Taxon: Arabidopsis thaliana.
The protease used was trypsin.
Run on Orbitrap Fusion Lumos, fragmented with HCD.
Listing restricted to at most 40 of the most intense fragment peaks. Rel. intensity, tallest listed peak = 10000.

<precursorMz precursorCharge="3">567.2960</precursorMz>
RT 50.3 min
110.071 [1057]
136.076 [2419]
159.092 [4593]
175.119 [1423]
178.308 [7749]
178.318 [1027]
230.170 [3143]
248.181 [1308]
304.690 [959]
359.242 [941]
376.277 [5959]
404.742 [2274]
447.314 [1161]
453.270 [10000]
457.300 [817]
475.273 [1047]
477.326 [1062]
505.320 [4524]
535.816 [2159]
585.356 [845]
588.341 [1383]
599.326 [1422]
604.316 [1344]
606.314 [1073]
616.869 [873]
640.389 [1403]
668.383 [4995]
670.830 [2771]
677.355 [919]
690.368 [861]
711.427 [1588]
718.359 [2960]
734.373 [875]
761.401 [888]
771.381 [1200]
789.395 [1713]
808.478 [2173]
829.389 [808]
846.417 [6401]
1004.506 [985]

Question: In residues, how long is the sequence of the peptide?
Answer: 11 amino acid residues.

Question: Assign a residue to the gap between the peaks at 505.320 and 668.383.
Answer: With a residue mass of 163.063, tyrosine (Y) matches the gap of 163.063.

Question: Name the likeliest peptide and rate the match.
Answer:
1) (tmt)-SGTENAGWYEK(tmt), almost certain, 99%

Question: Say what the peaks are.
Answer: 846.417 b7, 376.277 y1, 668.383 y3, 159.092 imm W, 505.320 y2, 230.170 intact tag, 718.359 b5, 136.076 imm Y, 789.395 b6, 604.316 b4, 771.381 b6-H2O, 475.273 b3, 761.401 a6, 690.368 a5, 829.389 b7-NH3

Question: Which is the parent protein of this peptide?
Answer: Protein EARLY STARVATION 1, chloroplastic (ESV1, F4I9G2), residues 243 to 253 (shared; other genes: 2).

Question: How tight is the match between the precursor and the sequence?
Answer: From the calculated m/z, 567.2946, an error of +2.5 ppm follows.

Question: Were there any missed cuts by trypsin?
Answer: Missed cleavages: none.

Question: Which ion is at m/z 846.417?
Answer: The signal at m/z 846.417 corresponds to b7, namely the first 7 residues (SGTENAG), charge 1+.